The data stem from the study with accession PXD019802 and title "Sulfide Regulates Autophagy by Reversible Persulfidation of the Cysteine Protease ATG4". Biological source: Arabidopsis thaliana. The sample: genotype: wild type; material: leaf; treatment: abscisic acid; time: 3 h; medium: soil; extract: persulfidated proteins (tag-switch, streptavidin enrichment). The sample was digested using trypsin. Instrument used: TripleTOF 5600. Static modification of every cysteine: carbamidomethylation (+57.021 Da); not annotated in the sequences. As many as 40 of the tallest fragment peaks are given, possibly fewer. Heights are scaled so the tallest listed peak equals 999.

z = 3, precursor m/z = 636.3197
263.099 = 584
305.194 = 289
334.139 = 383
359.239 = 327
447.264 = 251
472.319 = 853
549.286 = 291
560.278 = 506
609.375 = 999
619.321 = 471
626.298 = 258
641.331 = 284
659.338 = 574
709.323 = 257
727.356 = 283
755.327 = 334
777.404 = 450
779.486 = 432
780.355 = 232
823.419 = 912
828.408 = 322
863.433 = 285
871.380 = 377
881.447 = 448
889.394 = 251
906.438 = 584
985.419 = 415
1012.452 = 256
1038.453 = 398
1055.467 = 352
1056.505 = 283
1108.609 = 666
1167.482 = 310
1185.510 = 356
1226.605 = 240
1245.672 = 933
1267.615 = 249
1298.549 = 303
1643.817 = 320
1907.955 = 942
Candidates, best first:
#1 FDAEQAHGANSGIHIALR [very strong]
PTMs: none | Formula: C82H127N27O26 | Theoretical neutral mass: 1905.9446 Da | Intensity explained: 39% | Bonds covered: 9 of 17 | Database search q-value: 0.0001 | Neutral mass: 1905.937 Da | Residues whose order the peaks leave open: F1-D2, E4-A6, G8-S11, A16-R18
Peak identities:
263.099 = 584 <b(2)>
305.194 = 289 <y(5)++>
334.139 = 383 <b(3)>
359.239 = 327 <y(3)>
447.264 = 251 <n/a>
472.319 = 853 <y(4)>
549.286 = 291 <n/a>
560.278 = 506 <n/a>
609.375 = 999 <y(5)>
619.321 = 471 <n/a>
626.298 = 258 <n/a>
641.331 = 284 <n/a>
659.338 = 574 <n/a>
709.323 = 257 <b(14)-H2O++>
727.356 = 283 <n/a>
755.327 = 334 <n/a>
777.404 = 450 <n/a>
779.486 = 432 <y(7)>
780.355 = 232 <n/a>
823.419 = 912 <n/a>
828.408 = 322 <n/a>
863.433 = 285 <n/a>
871.380 = 377 <n/a>
881.447 = 448 <n/a>
889.394 = 251 <n/a>
906.438 = 584 <n/a>
985.419 = 415 <n/a>
1012.452 = 256 <n/a>
1038.453 = 398 <n/a>
1055.467 = 352 <n/a>
1056.505 = 283 <n/a>
1108.609 = 666 <y(11)>
1167.482 = 310 <b(12)-H2O>
1185.510 = 356 <b(12)>
1226.605 = 240 <n/a>
1245.672 = 933 <y(12)>
1267.615 = 249 <n/a>
1298.549 = 303 <b(13)>
1643.817 = 320 <n/a>
1907.955 = 942 <n/a>